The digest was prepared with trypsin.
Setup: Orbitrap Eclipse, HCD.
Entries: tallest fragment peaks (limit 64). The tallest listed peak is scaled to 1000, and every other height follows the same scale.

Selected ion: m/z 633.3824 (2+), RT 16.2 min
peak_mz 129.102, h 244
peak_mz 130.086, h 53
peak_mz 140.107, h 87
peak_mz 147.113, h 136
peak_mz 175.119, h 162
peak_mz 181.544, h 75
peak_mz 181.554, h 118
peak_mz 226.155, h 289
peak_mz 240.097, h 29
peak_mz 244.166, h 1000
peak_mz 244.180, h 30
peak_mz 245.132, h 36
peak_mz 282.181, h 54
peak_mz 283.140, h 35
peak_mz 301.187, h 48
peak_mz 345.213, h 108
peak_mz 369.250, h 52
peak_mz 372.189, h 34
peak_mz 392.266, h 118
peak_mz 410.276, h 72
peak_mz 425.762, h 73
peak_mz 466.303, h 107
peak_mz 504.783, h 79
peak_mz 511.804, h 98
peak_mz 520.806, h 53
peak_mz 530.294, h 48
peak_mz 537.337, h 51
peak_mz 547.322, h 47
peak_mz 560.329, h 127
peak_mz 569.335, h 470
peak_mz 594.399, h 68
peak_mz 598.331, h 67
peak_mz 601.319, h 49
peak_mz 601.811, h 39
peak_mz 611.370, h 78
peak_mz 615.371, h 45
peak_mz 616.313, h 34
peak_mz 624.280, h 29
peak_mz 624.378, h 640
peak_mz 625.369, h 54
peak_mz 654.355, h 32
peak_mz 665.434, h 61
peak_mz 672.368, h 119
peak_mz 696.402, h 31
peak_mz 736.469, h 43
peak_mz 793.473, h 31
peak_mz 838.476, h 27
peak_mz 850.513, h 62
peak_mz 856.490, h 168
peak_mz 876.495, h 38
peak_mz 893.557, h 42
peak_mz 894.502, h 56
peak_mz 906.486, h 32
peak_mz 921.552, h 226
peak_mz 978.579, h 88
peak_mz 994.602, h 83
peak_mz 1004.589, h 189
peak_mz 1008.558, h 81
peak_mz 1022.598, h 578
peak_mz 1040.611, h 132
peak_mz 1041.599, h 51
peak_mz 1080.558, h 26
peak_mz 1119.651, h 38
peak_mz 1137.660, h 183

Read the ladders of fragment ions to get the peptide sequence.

Given a precursor m/z of 633.3824 and a charge of 2+, the neutral mass equals 1264.750 Da.

y ladder as read from the C-terminus, with water plus a proton (19.018) as the base:
y1 147.113: +128.095 = K
y2 244.166: +97.053 = P
y3 345.213: +101.047 = T
y 530.294: +185.081 = a gap, perhaps A + N, or G + Q
y 672.368: +142.074 = a mass that would fit A + A
y 856.490: +184.122 = a gap, perhaps A + L/I
y 1040.611: +184.121 = a gap, perhaps A + L/I
y 1137.660: +97.049 = P
End of the y ladder to MH+: 128.10 = K

b ions read from the N-terminal end; the starting point is a proton (1.007):
b2 226.155: +225.148 = a gap, perhaps K + P
b 410.276: +184.121 = a gap, perhaps A + L/I
b 594.399: +184.123 = a gap, perhaps A + L/I
b 665.434: +71.035 = A
b 736.469: +71.035 = A
b 850.513: +114.044 = a mass that would fit N, or G + G
b 921.552: +71.039 = A
b 1022.598: +101.046 = T
b 1119.651: +97.053 = P
MH+ - H2O - last b ion: 128.10 = K

From these steps alone: KP[gap 184.121][gap 184.123]AA[gap 114.044]ATPK.

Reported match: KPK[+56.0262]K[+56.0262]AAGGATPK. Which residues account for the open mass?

Gap 184.121 -> K[+56.0262] (184.121)
Gap 184.123 -> K[+56.0262] (184.121)
Gap 114.044 -> GG (114.043)
Whole peptide: calculated 1264.750 Da, measured 1264.750.

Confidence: 90%
Peak annotations:
y1-H2O	129.102
y1-NH3	130.086
y1	147.113
b2	226.155
y2	244.166
int. PK[+56.0262]	282.181
y3	345.213
int. K[+56.0262]K[+56.0262]	369.250
b3-H2O	392.266
b3	410.276
b8++	425.762
int. PK[+56.0262]K[+56.0262]	466.303
b10++	511.804
y10++	520.806
y6	530.294
int. PK[+56.0262]K[+56.0262]A	537.337
b11++	560.329
y11++	569.335
b4	594.399
precursor-H2O++	624.378
y8-H2O	654.355
b5	665.434
y8	672.368
b6	736.469
y9-H2O	838.476
b8	850.513
y9	856.490
a9	893.557
b9	921.552
a10	994.602
b10-H2O	1004.589
b10	1022.598
y10	1040.611
b11	1119.651
y11	1137.660